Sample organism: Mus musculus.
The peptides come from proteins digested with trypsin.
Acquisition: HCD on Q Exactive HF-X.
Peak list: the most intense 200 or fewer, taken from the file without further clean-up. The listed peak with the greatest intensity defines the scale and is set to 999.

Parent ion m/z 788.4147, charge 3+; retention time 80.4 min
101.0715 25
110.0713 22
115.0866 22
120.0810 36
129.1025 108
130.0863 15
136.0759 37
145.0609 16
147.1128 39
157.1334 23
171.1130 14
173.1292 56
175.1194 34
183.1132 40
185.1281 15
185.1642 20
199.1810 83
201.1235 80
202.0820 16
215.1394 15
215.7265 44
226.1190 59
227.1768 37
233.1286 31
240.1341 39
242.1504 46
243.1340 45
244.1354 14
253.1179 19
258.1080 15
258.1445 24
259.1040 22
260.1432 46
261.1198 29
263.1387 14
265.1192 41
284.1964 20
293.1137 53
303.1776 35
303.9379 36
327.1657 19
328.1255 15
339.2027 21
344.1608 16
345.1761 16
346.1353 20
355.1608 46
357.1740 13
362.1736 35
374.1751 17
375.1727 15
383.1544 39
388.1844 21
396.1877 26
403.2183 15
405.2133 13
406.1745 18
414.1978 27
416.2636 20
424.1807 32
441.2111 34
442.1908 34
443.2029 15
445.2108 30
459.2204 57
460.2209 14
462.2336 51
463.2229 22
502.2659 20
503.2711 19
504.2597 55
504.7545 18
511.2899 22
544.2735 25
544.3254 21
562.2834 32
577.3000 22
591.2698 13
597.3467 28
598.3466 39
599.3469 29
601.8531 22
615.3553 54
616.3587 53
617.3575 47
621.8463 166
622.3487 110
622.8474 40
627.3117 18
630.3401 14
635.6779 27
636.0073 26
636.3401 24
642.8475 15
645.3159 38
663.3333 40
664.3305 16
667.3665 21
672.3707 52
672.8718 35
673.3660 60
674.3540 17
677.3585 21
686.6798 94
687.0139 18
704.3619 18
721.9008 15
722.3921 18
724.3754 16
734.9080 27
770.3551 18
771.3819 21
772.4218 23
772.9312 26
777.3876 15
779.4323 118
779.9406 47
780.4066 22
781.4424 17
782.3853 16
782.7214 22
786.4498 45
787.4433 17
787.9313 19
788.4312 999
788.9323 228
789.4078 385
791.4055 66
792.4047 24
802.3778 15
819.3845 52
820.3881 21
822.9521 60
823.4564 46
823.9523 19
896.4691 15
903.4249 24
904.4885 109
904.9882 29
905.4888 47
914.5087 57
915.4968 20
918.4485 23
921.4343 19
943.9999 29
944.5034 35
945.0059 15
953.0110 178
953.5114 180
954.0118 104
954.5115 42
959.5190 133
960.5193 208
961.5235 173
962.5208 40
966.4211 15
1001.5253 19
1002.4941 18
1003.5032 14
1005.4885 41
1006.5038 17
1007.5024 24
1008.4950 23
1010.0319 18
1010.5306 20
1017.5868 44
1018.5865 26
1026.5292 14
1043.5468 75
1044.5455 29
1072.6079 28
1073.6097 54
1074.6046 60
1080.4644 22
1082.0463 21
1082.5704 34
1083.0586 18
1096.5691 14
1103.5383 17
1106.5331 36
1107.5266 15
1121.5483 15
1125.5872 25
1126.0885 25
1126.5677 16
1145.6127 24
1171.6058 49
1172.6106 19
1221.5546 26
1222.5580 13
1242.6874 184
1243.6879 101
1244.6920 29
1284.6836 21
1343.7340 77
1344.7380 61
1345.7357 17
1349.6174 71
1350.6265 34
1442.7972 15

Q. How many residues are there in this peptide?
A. Its length is 21 residues.

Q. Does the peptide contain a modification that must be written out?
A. Negative.

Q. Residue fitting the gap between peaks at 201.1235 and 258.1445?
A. The observed gap, 57.0210, agrees with the residue mass of glycine (G), 57.0215.

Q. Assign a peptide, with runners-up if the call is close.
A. LSGSNPYTTVTPQIINSKWEK
Confidence in the match: high, 99%
Other contenders: -

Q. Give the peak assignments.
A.
| m/z | ion |
|---|---|
| 1242.6874 | y10 |
| 953.5114 | y16(2+) isotope |
| 953.0110 | y16(2+) |
| 621.8463 | y10(2+) |
| 622.3487 | y10(2+) isotope |
| 904.4885 | y7 |
| 129.1025 | y1-H2O |
| 954.0118 | y16(2+) 2nd isotope |
| 1243.6879 | y10 isotope |
| 201.1235 | b2 |
| 1343.7340 | y11 |
| 791.4055 | y6 |
| 1344.7380 | y11 isotope |
| 822.9521 | y14(2+) |
| 459.2204 | b5 |
| 173.1292 | a2 |
| 672.3707 | y11(2+) |
| 462.2336 | y3 |
| 905.4888 | y7 isotope |
| 823.4564 | y14(2+) isotope |
| 954.5115 | y16(2+) 3rd isotope |
| 183.1132 | b2-H2O |
| 622.8474 | y10(2+) 2nd isotope |
| 663.3333 | internal PYTTVT |
| 147.1128 | y1 |
| 240.1341 | b3-H2O |
| 136.0759 | Y immonium |
| 944.5034 | y16-H2O(2+) isotope |
| 362.1736 | internal PYT |
| 672.8718 | y11(2+) isotope |
| 441.2111 | b5-H2O |
| 442.1908 | b5-NH3 |
| 562.2834 | internal PYTTV |
| 445.2108 | y3-NH3 |
| 943.9999 | y16-H2O(2+) |
| 1244.6920 | y10 2nd isotope |
| 101.0715 | Q immonium |
| 258.1445 | b3 |
| 903.4249 | b9-H2O |
| 792.4047 | y6 isotope |
| 772.4218 | y13(2+) |
| 463.2229 | internal PYTT |
| 259.1040 | internal GSN |
| 677.3585 | y5 |
| 339.2027 | internal PQI |
| 1010.5306 | y17(2+) isotope |
| 346.1353 | internal SGSN |
| 327.1657 | b4-H2O |
| 1001.5253 | y17-NH3(2+) |
| 823.9523 | y14(2+) 2nd isotope |
| 921.4343 | b9 |
| 1010.0319 | y17(2+) |
| 1002.4941 | b10-H2O |
| 1103.5383 | b11-H2O |
| 1345.7357 | y11 2nd isotope |
| 345.1761 | b4 |
| 344.1608 | internal PYT-H2O |
| 664.3305 | internal PYTTVT isotope |
| 403.2183 | internal TTVT |
| 1121.5483 | b11 |
| 130.0863 | y1-NH3 |
| 1442.7972 | y12 |
| 802.3778 | b8-H2O |
| 945.0059 | y16-H2O(2+) 2nd isotope |
| 721.9008 | y12(2+) |
| 460.2209 | b5 isotope |
| 1003.5032 | b10-H2O isotope |
Looks chimeric with: EYLQEQLEQLQR [z=2] - y1 175.1194, b2 293.1137, y2 303.1776, y3 416.2636, y5 673.3660, y6 786.4498, y7 914.5087, y8 1043.5468, y9 1171.6058, y10 1284.6836